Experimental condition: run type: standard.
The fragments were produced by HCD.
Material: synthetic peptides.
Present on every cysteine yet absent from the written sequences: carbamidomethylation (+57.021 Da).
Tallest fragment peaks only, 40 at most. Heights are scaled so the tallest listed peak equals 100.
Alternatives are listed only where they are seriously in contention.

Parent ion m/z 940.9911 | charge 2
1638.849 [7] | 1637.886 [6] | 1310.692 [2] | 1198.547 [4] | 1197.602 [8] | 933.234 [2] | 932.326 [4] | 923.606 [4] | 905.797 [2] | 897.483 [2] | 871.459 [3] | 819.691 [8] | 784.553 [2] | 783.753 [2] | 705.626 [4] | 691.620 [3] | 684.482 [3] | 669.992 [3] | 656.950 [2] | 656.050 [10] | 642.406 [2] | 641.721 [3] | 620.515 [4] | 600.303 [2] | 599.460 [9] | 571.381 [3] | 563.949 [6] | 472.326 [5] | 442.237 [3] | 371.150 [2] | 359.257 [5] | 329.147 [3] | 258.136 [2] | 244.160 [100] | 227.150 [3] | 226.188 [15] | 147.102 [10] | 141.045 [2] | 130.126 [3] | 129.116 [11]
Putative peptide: APCLCLRGGPDLVLDPK (60%)
Precursor neutral mass: 1879.968 Da
Ion assignments: -